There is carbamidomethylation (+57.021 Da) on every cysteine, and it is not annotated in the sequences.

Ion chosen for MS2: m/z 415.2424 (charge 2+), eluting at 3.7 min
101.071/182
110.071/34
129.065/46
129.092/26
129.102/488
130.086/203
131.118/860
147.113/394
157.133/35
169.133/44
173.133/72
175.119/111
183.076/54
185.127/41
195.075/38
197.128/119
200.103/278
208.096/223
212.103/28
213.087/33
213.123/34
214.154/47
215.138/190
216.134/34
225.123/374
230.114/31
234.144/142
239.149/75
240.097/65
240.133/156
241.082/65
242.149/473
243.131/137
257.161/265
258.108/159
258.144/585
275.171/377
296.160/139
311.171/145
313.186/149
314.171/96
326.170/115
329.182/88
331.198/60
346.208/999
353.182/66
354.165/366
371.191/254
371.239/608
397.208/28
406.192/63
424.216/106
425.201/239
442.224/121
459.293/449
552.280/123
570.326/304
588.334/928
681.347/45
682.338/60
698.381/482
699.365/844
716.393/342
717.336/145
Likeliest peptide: LQEIAQK (0.50) / LQELAQK (0.50)
These differ only by I and L, which have the same mass.
Measured neutral mass: 828.470 Da
Explained peaks (top candidate):
346.208,y3
588.334,y5
699.365,y6-NH3
258.144,y2-NH3
129.102,y1-H2O
698.381,y6-H2O
242.149,b2
459.293,y4
147.113,y1
275.171,y2
225.123,b2-NH3
354.165,b3-NH3
716.393,y6
570.326,y5-H2O
200.103,int. AQ
257.161,y2-H2O
371.191,b3
130.086,y1-NH3
215.138,int. EI-CO
101.071,imm Q
258.108,int. QE
313.186,int. IAQ
296.160,int. EIA-H2O
243.131,int. EI
314.171,int. EIA
329.182,y3-NH3
353.182,b3-H2O
240.097,int. QE-H2O
214.154,a2
185.127,int. IA
157.133,int. IA-CO
230.114,int. QE-CO

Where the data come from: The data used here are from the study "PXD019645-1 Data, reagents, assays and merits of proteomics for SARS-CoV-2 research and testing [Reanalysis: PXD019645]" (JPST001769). Proteolysis: trypsin. Spectra from Orbitrap Fusion Lumos.